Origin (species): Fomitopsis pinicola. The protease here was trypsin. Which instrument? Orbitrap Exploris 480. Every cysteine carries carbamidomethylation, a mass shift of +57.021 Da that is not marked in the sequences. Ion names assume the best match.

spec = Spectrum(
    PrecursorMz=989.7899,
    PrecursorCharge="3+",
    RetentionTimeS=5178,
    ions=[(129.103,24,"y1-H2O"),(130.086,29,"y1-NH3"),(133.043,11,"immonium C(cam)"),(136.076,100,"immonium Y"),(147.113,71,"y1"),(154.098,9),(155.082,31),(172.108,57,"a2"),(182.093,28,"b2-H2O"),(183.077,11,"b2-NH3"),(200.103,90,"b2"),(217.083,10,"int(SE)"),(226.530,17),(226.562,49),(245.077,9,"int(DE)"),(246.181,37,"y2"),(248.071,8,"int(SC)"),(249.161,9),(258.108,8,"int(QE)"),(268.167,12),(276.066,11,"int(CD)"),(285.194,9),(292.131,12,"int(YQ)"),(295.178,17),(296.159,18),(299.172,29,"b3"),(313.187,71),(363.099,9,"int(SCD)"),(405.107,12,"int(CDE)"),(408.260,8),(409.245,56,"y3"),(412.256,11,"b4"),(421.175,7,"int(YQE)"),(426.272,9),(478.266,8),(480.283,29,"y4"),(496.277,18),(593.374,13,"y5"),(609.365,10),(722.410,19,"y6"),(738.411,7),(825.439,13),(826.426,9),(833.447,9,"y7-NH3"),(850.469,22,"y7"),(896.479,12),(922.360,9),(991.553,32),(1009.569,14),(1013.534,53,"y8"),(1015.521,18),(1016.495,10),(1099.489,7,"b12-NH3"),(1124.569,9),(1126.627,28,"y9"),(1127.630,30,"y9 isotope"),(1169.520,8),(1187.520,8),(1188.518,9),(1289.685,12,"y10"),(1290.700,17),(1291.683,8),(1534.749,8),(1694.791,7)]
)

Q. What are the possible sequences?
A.
* QAVLSETGGGDTASCDEYLYQELAYVK [99%]

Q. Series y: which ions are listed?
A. y1, y2, y3, y4, y5, y6, y7, y8, y9 and y10.